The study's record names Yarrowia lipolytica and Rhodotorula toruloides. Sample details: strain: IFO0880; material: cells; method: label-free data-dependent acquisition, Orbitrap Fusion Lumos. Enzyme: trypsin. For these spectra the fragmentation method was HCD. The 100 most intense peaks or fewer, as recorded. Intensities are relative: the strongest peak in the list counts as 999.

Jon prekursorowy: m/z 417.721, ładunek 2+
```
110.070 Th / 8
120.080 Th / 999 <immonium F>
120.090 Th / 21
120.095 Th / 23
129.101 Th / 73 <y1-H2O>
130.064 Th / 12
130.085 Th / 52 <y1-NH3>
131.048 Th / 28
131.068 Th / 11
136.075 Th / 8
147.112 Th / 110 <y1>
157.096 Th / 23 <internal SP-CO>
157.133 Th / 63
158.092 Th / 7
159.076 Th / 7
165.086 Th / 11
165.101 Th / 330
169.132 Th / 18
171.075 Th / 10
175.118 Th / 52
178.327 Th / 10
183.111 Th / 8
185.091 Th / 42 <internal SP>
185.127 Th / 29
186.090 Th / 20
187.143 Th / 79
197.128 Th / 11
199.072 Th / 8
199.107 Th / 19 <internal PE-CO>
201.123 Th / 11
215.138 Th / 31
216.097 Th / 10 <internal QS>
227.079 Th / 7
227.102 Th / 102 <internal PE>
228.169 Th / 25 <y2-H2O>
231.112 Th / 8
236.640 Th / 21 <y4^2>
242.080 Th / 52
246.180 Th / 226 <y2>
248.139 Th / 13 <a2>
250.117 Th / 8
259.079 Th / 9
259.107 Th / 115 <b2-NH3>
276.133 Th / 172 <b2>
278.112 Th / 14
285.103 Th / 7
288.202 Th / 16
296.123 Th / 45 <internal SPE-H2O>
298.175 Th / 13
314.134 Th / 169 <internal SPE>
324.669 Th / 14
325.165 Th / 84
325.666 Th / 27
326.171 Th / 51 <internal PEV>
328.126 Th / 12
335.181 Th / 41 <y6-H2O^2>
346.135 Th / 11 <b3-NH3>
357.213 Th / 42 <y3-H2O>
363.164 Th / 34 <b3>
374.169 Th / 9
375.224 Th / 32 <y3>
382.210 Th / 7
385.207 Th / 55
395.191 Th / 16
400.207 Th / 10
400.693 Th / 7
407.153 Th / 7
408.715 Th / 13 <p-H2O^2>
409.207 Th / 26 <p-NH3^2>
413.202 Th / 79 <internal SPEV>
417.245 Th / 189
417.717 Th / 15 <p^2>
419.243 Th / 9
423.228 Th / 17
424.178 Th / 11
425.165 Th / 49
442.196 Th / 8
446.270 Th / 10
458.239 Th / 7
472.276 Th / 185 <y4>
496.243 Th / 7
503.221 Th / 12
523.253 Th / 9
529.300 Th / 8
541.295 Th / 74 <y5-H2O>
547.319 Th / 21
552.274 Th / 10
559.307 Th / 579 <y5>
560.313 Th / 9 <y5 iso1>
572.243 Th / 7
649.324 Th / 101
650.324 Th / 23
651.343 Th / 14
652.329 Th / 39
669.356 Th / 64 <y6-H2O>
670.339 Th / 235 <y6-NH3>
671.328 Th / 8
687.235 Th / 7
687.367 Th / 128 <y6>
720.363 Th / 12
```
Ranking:
  FQSPEVK - 0.99
PTMs: none | Molecular formula: C38H59N9O12 | Calculated monoisotopic mass: 833.4283 Da | Intensity explained: 68% | Neutral mass: 833.427 Da | Residues whose order the peaks leave open: none